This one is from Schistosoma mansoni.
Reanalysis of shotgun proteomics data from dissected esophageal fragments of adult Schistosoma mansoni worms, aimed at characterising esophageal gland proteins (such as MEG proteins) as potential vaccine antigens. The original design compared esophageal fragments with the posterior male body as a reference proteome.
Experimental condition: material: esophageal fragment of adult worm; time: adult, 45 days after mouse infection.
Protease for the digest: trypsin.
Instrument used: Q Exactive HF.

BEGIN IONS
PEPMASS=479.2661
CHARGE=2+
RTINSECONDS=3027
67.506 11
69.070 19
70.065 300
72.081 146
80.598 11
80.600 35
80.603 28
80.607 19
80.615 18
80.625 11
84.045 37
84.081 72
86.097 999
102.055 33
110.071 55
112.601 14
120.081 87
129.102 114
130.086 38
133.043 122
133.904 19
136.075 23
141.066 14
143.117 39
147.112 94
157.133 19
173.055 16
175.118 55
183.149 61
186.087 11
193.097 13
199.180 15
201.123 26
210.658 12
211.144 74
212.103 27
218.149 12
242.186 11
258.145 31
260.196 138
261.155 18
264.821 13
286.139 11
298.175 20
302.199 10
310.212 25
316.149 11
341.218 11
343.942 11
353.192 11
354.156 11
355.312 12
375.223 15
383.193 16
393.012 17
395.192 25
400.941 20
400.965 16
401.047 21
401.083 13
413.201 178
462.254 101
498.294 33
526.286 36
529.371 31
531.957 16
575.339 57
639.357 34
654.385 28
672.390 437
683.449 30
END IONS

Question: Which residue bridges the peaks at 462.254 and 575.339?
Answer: The distance between the peaks is 113.085, which fits the residue mass of leucine or isoleucine (L/I), 113.084.

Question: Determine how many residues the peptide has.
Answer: 9 residues in total.

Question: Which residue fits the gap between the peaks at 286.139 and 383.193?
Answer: The spacing comes out at 97.054. That corresponds to proline (P), residue mass 97.053.

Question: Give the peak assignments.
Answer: 147.112 is y1, 260.196 is y2, 375.223 is y3, 462.254 is y4, 575.339 is y5, 672.390 is y6, 173.055 is b2, 286.139 is b3, 383.193 is b4, 129.102 is y1-H2O, 130.086 is y1-NH3, 242.186 is y2-H2O, 654.385 is y6-H2O, 258.145 is a3, 183.149 is internal IP-CO, 201.123 is internal LS, 211.144 is internal IP, 298.175 is internal PLS, 316.149 is internal LSD, 413.201 is internal PLSD, 526.286 is internal PLSDL, 70.065 is imm. P, 84.081 is imm. K-NH3, 86.097 is imm. L/I

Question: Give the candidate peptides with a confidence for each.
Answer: DGIPLSDLK (almost certain, 99%)

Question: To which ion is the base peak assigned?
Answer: m/z 86.097, ion imm. L/I, the immonium ion of leucine or isoleucine.